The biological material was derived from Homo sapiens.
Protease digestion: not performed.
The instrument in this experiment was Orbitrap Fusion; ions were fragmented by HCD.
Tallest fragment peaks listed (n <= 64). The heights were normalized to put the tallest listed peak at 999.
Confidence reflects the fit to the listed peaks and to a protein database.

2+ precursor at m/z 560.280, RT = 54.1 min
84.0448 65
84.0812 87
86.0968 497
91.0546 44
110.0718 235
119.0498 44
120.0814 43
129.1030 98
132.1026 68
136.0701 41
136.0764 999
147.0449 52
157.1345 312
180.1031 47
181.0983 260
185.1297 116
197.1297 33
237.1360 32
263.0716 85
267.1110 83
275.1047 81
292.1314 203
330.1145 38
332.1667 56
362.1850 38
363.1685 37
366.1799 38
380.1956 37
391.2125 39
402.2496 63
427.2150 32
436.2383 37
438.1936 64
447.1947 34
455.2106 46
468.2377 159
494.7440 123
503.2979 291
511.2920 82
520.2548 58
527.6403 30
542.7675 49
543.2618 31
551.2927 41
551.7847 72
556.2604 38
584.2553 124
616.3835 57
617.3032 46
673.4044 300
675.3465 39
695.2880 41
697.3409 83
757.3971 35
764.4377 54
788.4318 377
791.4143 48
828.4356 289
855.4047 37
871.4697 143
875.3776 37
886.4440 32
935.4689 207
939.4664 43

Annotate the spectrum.
* 132.1026 = y1 +L
* 511.2920 = y4 +HEL
* 757.3971 = y6 +M(ox)V
* 828.4356 = y7 +A
* 292.1314 = b2 +YQ
* 363.1685 = b3 +A
* 875.3776 = b7
* 438.1936 = b7 2+
* 764.4377 = y7-CH4SO
* 939.4664 = y8-NH3
* 275.1047 = b2-NH3
* 362.1850 = int(HEL-H2O)
* 366.1799 = int(VHE)
* 380.1956 = int(HEL)
* 455.2106 = int(AM(ox)VH)
* 84.0448 = immonium E-H2O
* 86.0968 = immonium L/I
* 110.0718 = immonium H
* 136.0764 = immonium Y

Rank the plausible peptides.
YQAM(ox)VHELL
Probability: 0.99

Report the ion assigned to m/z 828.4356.
The ion at m/z 828.4356 is y7, corresponding to the last 7 residues (AMVHELL), charge 1+.